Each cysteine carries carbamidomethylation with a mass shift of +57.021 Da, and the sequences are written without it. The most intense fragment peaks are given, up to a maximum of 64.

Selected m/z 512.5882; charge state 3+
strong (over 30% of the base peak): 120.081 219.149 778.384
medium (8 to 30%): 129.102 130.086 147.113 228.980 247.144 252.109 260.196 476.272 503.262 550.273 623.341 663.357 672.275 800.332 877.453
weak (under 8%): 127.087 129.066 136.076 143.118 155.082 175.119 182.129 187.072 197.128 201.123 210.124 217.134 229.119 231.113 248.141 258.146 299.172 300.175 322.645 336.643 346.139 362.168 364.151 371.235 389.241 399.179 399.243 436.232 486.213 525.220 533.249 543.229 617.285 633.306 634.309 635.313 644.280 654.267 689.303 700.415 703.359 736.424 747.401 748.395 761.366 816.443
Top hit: GGHFSGEQIFSELK (confidence 0.99)
PTMs: none | Monoisotopic mass: 1534.7416 Da | Matched intensity: 43%
Fragment ions:
120.081  immonium F
129.102  y1-H2O
130.086  y1-NH3
147.113  y1
252.109  b3
260.196  y2
336.643  b7 2+
346.139  internal FSE-H2O
364.151  internal FSE
371.235  y3-H2O
389.241  y3
399.179  b4
476.272  y4
486.213  b5
525.220  b6-H2O
543.229  b6
623.341  y5
634.309  y11-NH3 2+
644.280  a7
654.267  b7-H2O
672.275  b7
736.424  y6
800.332  b8
Probably mixed in: FVDINNFR [z=2] - y1 175.119, b2 247.144, y3 436.232, y4 550.273, y5 663.357, y6 778.384, y7 877.453

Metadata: Experimental condition: organism: Metallosphaera javensis; material: whole cells; treatment: none (host monoculture). Digest: trypsin. Instrument used: Orbitrap Exploris 480. Fragmentation used: HCD.